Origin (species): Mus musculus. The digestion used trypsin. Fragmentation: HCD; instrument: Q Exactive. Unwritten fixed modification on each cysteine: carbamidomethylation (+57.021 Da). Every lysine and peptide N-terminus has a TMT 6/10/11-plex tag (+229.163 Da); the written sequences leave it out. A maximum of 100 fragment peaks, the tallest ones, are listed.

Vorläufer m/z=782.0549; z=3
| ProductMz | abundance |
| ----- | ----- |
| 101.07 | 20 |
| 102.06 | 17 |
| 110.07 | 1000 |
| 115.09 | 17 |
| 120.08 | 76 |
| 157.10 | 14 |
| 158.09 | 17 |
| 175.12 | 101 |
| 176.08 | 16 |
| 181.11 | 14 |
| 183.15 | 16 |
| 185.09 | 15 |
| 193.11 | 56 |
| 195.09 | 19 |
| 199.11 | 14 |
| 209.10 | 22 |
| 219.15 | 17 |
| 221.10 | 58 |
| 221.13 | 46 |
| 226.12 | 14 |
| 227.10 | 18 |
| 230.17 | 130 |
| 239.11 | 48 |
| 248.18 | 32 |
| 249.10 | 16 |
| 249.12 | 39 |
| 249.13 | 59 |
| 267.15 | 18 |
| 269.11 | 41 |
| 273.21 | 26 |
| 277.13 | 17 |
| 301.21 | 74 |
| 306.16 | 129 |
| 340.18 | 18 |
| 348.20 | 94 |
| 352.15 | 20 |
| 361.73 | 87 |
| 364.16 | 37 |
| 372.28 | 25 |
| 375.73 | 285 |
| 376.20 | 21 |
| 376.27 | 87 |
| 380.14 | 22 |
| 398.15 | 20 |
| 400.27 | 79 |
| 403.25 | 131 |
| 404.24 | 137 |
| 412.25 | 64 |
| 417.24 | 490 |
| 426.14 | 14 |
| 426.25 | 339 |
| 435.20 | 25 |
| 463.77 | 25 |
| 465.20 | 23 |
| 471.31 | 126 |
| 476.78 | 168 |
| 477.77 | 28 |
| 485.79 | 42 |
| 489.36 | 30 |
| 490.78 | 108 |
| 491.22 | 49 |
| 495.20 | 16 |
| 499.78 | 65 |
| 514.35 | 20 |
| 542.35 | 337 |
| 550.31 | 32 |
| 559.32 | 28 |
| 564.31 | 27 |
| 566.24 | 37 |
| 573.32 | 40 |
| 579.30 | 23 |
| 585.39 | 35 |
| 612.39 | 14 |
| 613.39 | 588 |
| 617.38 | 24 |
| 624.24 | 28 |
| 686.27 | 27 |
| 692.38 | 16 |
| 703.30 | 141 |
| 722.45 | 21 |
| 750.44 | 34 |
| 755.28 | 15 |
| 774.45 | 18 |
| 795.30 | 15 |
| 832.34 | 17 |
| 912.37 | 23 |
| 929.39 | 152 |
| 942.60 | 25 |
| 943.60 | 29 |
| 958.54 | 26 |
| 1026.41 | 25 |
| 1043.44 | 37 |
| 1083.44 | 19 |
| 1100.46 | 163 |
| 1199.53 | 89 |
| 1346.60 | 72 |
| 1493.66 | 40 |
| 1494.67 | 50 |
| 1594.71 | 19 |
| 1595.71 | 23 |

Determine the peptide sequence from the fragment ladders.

For the precursor at m/z 782.0549 in charge state 3+, the neutral mass is 2343.143 Da.

y series, read from the C-terminus, starting from water plus a proton (19.018):
y1 175.12: +156.10 = R
y2 306.16: +131.04 = M
y3 435.20: +129.04 = E
y4 566.24: +131.04 = M
y5 703.30: +137.06 = H
y6 832.34: +129.04 = E
y7 929.39: +97.05 = P
y8 1043.44: +114.05 = N
y9 1100.46: +57.02 = G
y10 1199.53: +99.07 = V
y11 1346.60: +147.07 = F
y12 1493.66: +147.06 = F
y13 1594.71: +101.05 = T
Final y -> MH+: 749.44 = an unread stretch

b ions: N-terminus first, starting mass one proton (1.007):
b1 301.21: +300.20 = A with the terminal +229.16
b2 400.27: +99.06 = V
b3 471.31: +71.04 = A
b4 542.35: +71.04 = A
b5 613.39: +71.04 = A
b6 750.44: +137.05 = H

The matched sequence, AVAAAHTFFVGNPEHMEMR, has a theoretical mass of 2343.146 Da.

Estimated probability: 99%
Matched peaks: 175.12 [y1] | 306.16 [y2] | 435.20 [y3] | 566.24 [y4] | 703.30 [y5] | 352.15 [y5++] | 832.34 [y6] | 929.39 [y7] | 465.20 [y7++] | 1043.44 [y8] | 1100.46 [y9] | 1199.53 [y10] | 1346.60 [y11] | 1493.66 [y12] | 1594.71 [y13] | 301.21 [b1] | 400.27 [b2] | 471.31 [b3] | 542.35 [b4] | 613.39 [b5] | 750.44 [b6] | 375.73 [b6++] | 426.25 [b7++] | 499.78 [b8++] | 573.32 [b9++] | 158.09 [y1-NH3] | 686.27 [y5-NH3] | 912.37 [y7-NH3] | 1026.41 [y8-NH3] | 1083.44 [y9-NH3] | 417.24 [b7-H2O++] | 490.78 [b8-H2O++] | 564.31 [b9-H2O++] | 273.21 [a1] | 372.28 [a2] | 514.35 [a4] | 585.39 [a5] | 722.45 [a6] | 157.10 [internal-VG] | 181.11 [internal-AH-CO] | 199.11 [internal-PE-CO] | 209.10 [internal-AH] | 221.10 [internal-HT-H2O] | 221.13 [internal-TF-CO] | 227.10 [internal-PE] | 239.11 [internal-HT] | 249.12 [internal-TF] | 269.11 [internal-HM] | 364.16 [internal-PEH] | 380.14 [internal-EHM-H2O] | 398.15 [internal-EHM] | 495.20 [internal-PEHM] | 624.24 [internal-PEHME] | 755.28 [internal-PEHMEM] | 102.06 [E immonium] | 110.07 [H immonium] | 120.08 [F immonium] | 230.17 [intact tag] | 1494.67 [y12 isotope] | 1595.71 [y13 isotope]